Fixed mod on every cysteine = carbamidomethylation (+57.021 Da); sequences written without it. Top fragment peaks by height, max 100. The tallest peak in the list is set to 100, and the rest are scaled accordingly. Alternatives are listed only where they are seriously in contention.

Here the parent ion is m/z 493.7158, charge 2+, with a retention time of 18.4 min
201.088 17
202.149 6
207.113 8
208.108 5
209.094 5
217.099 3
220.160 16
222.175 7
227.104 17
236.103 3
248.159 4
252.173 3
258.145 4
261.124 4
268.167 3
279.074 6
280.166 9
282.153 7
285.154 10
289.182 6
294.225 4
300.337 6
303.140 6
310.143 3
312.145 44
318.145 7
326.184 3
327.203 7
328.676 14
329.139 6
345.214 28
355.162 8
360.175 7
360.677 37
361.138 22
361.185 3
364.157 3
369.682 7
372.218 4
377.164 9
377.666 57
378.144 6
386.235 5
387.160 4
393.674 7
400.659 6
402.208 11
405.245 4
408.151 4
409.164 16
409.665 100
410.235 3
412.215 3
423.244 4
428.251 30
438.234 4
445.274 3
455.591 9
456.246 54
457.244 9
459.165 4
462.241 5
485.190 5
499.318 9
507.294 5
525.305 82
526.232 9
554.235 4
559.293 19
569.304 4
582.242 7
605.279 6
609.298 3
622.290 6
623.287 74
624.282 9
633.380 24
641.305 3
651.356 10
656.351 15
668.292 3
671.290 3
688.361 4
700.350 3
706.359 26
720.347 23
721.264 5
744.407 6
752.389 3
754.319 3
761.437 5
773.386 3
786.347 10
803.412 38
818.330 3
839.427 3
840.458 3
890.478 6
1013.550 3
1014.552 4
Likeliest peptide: EAYPT[+79.9663]PTK
Match confidence: confident, 98%
Competing matches: -
Formula: C41H64N9O17P
Monoisotopic mass: 985.4158 Da
Error: +1.3 ppm
Bond coverage: 5 of 7
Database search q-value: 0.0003
Source protein: Oxysterol-binding protein-related protein 8 (OSBPL8, Q9BZF1)
Species: Homo sapiens
Peaks accounted for: b2 at 201.088 | y2 at 248.159 | y5-18^2+ at 303.140 | y5^2+ at 312.145 | y3-18 at 327.203 | y3 at 345.214 | b3 at 364.157 | y6^2+ at 393.674 | y4-98 at 428.251 | y5-98 at 525.305 | y4 at 526.232 | y5-18 at 605.279 | y5 at 623.287 | b6-98 at 641.305 | y6-98 at 688.361 | b6-18 at 721.264 | y6 at 786.347

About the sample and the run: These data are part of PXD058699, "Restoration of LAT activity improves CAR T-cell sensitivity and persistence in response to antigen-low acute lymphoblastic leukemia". The sample is from Homo sapiens. Conditions of this sample: strain: Jurkat (CD22BBz CAR clone) co-incubated with NALM6; material: cells; time: 15 min co-incubation; extract: phosphopeptides (TiO2 and Fe-NTA enrichment); fraction: high pH fraction 6. The digestion used trypsin. The measurements used Q Exactive HF-X as the mass spectrometer and HCD for fragmentation.